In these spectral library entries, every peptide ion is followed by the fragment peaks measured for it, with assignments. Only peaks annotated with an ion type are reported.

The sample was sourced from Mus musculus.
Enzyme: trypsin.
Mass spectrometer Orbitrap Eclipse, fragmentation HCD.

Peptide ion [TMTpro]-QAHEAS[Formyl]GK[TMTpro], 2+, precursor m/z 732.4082
peak_mz=305.21 | rel=278 | ion=cleaved tag
peak_mz=433.27 | rel=1000 | ion=b1
peak_mz=476.32 | rel=186 | ion=a2
peak_mz=504.31 | rel=668 | ion=b2
peak_mz=508.34 | rel=261 | ion=y2
peak_mz=613.37 | rel=302 | ion=a3
peak_mz=623.37 | rel=200 | ion=y3
peak_mz=641.37 | rel=838 | ion=b3
peak_mz=694.40 | rel=492 | ion=y4
peak_mz=742.41 | rel=440 | ion=a4
peak_mz=770.41 | rel=569 | ion=b4
peak_mz=823.45 | rel=514 | ion=y5
peak_mz=841.45 | rel=348 | ion=b5
peak_mz=960.51 | rel=348 | ion=y6
peak_mz=1031.54 | rel=374 | ion=y7
Conf.: 90%

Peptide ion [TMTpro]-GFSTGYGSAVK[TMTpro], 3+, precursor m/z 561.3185
peak_mz=120.08 | rel=37 | ion=immonium F
peak_mz=136.08 | rel=736 | ion=immonium Y
peak_mz=159.08 | rel=29 | ion=internal TG
peak_mz=193.10 | rel=93 | ion=internal GY-CO
peak_mz=221.09 | rel=54 | ion=internal GY
peak_mz=275.70 | rel=28 | ion=y2^2
peak_mz=305.21 | rel=71 | ion=cleaved tag
peak_mz=362.24 | rel=127 | ion=b1
peak_mz=451.32 | rel=1000 | ion=y1
peak_mz=481.31 | rel=39 | ion=a2
peak_mz=509.30 | rel=193 | ion=b2
peak_mz=550.39 | rel=560 | ion=y2
peak_mz=578.33 | rel=87 | ion=b3-H2O
peak_mz=596.34 | rel=122 | ion=b3
peak_mz=621.43 | rel=150 | ion=y3
peak_mz=669.39 | rel=33 | ion=a4
peak_mz=679.37 | rel=71 | ion=b4-H2O
peak_mz=697.38 | rel=151 | ion=b4
peak_mz=708.46 | rel=72 | ion=y4
peak_mz=726.41 | rel=30 | ion=a5
peak_mz=736.39 | rel=118 | ion=b5-H2O
peak_mz=747.47 | rel=37 | ion=y5-H2O
peak_mz=754.41 | rel=826 | ion=b5
peak_mz=765.48 | rel=103 | ion=y5
peak_mz=889.47 | rel=76 | ion=a6
peak_mz=917.47 | rel=79 | ion=b6
peak_mz=974.49 | rel=61 | ion=b7
peak_mz=1043.51 | rel=75 | ion=b8-H2O
peak_mz=1061.52 | rel=26 | ion=b8
Conf.: 99%

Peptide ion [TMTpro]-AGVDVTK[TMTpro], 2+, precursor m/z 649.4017
peak_mz=305.21 | rel=379 | ion=cleaved tag
peak_mz=348.26 | rel=55 | ion=a1
peak_mz=376.25 | rel=97 | ion=b1
peak_mz=405.28 | rel=171 | ion=a2
peak_mz=433.27 | rel=1000 | ion=b2
peak_mz=451.32 | rel=451 | ion=y1
peak_mz=504.35 | rel=178 | ion=a3
peak_mz=532.34 | rel=658 | ion=b3
peak_mz=552.37 | rel=89 | ion=y2
peak_mz=640.40 | rel=70 | ion=precursor-H2O^2
peak_mz=640.89 | rel=97 | ion=precursor-NH3^2
peak_mz=647.37 | rel=229 | ion=b4
peak_mz=651.44 | rel=85 | ion=y3
peak_mz=746.44 | rel=81 | ion=b5
peak_mz=766.46 | rel=502 | ion=y4
peak_mz=847.48 | rel=230 | ion=b6
peak_mz=865.53 | rel=383 | ion=y5
peak_mz=922.55 | rel=94 | ion=y6
Conf.: 99%

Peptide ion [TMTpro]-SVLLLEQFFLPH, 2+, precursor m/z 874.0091
peak_mz=110.07 | rel=234 | ion=immonium H
peak_mz=120.08 | rel=281 | ion=immonium F
peak_mz=156.08 | rel=642 | ion=y1
peak_mz=199.18 | rel=31 | ion=internal LL-CO
peak_mz=215.14 | rel=25 | ion=internal LE-CO
peak_mz=227.18 | rel=34 | ion=internal LL
peak_mz=235.12 | rel=754 | ion=y2-H2O
peak_mz=240.10 | rel=78 | ion=internal EQ-H2O
peak_mz=243.13 | rel=127 | ion=internal LE
peak_mz=248.14 | rel=30 | ion=internal QF-CO
peak_mz=253.13 | rel=747 | ion=y2
peak_mz=258.11 | rel=77 | ion=internal EQ
peak_mz=276.13 | rel=28 | ion=internal QF
peak_mz=305.21 | rel=117 | ion=cleaved tag
peak_mz=366.21 | rel=48 | ion=y3
peak_mz=392.25 | rel=200 | ion=b1
peak_mz=463.32 | rel=59 | ion=a2
peak_mz=473.30 | rel=63 | ion=b2-H2O
peak_mz=484.28 | rel=24 | ion=internal LLEQ
peak_mz=491.31 | rel=289 | ion=b2
peak_mz=576.40 | rel=47 | ion=a3
peak_mz=604.40 | rel=606 | ion=b3
peak_mz=689.49 | rel=64 | ion=a4
peak_mz=717.48 | rel=1000 | ion=b4
peak_mz=802.57 | rel=29 | ion=a5
peak_mz=830.57 | rel=438 | ion=b5
peak_mz=931.61 | rel=33 | ion=a6
peak_mz=959.61 | rel=389 | ion=b6
peak_mz=1059.67 | rel=26 | ion=a7
peak_mz=1087.67 | rel=279 | ion=b7
peak_mz=1206.74 | rel=50 | ion=a8
peak_mz=1234.73 | rel=151 | ion=b8
peak_mz=1353.81 | rel=24 | ion=a9
peak_mz=1381.80 | rel=65 | ion=b9
Conf.: 99%

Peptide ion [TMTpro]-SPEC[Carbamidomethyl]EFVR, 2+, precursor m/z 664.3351
peak_mz=120.08 | rel=369 | ion=immonium F
peak_mz=158.09 | rel=154 | ion=y1-NH3
peak_mz=175.12 | rel=1000 | ion=y1
peak_mz=257.16 | rel=167 | ion=y2-NH3
peak_mz=274.19 | rel=81 | ion=y2
peak_mz=305.21 | rel=250 | ion=cleaved tag
peak_mz=364.25 | rel=127 | ion=a1
peak_mz=387.13 | rel=185 | ion=internal PEC[Carbamidomethyl]
peak_mz=392.25 | rel=654 | ion=b1
peak_mz=404.23 | rel=112 | ion=y3-NH3
peak_mz=421.26 | rel=428 | ion=y3
peak_mz=437.15 | rel=152 | ion=internal C[Carbamidomethyl]EF
peak_mz=516.18 | rel=247 | ion=internal PEC[Carbamidomethyl]E
peak_mz=550.30 | rel=569 | ion=y4
peak_mz=618.34 | rel=408 | ion=b3
peak_mz=655.33 | rel=113 | ion=precursor-H2O^2
peak_mz=710.33 | rel=448 | ion=y5
peak_mz=762.32 | rel=126 | ion=internal PEC[Carbamidomethyl]EFV
peak_mz=907.41 | rel=631 | ion=b5
peak_mz=919.39 | rel=203 | ion=y7-NH3
peak_mz=936.42 | rel=737 | ion=y7
peak_mz=1026.48 | rel=101 | ion=a6
peak_mz=1054.48 | rel=317 | ion=b6
Conf.: 99%